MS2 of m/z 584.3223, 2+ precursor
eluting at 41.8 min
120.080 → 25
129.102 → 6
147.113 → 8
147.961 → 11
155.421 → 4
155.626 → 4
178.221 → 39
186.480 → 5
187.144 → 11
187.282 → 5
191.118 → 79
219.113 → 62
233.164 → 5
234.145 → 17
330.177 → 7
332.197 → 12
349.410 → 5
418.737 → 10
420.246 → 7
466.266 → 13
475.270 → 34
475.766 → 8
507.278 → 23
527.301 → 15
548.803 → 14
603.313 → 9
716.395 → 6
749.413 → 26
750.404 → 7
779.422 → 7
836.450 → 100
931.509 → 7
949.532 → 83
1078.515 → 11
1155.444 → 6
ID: AFLSK[+114.0429]SSVSK
Certainty: 99%
Molecular formula: C51H86N14O17
Mass error: +0.4 ppm
Share of listed intensity explained: 74%
Protein match: E3 ubiquitin-protein ligase RNF213 (RNF213, Q63HN8)
Position in protein: 2664-2673
Organism: Homo sapiens
Identified fragments:
* 120.080 = imm F
* 129.102 = y1-H2O
* 147.113 = y1
* 191.118 = a2
* 219.113 = b2
* 234.145 = y2
* 330.177 = SK[+114.0429] internal
* 332.197 = b3
* 420.246 = y4
* 466.266 = y8-H2O^2+
* 475.270 = y8^2+
* 507.278 = y5
* 548.803 = y9^2+
* 749.413 = y6
* 836.450 = y7
* 949.532 = y8

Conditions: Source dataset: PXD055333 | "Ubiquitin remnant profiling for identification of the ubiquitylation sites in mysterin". This sample is of Homo sapiens origin. Sample details: strain: HEK293T; material: cells; genotype: mysterin wild type overexpression; extract: K-ε-GG ubiquitin remnant peptide enrichment. Enzymatic digestion was performed using trypsin. Instrument: Orbitrap Fusion Lumos; fragmentation: HCD.